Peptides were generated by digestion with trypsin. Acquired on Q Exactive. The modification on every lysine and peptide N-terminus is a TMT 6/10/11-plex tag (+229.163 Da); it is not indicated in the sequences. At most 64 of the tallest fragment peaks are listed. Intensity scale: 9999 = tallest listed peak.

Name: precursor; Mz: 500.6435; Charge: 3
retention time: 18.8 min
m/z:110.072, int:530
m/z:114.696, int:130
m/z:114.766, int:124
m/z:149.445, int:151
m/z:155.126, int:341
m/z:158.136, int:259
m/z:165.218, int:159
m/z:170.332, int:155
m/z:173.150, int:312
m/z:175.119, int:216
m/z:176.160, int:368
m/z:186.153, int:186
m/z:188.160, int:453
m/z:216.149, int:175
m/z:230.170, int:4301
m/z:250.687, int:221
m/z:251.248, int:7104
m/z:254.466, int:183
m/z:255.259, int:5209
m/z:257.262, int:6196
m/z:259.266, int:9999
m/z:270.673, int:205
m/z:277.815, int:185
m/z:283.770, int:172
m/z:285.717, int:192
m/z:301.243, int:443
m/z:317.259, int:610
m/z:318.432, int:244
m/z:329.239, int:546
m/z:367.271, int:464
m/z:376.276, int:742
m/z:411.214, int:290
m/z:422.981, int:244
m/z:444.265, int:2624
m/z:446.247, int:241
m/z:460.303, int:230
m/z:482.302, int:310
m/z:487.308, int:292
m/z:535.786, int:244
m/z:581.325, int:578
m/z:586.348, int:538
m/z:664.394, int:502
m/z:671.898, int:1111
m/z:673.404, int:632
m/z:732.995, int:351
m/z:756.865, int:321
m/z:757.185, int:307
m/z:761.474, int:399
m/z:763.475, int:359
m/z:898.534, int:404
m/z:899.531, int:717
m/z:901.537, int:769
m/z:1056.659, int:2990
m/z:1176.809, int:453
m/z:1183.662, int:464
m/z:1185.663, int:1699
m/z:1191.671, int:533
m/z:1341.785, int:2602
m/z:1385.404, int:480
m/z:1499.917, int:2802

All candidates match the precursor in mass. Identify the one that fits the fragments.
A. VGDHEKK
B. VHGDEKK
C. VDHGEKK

Option C.

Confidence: 98%
Fragment annotation:
- cleaved tag, 230.170
- y5, 1056.659
- p, 1499.917
- b2, 444.265
- y1, 376.276
- b3, 581.325
- b1, 329.239
- y6²⁺, 586.348
- imm. H, 110.072
- y2²⁺, 367.271
- a1, 301.243
- y4²⁺, 460.303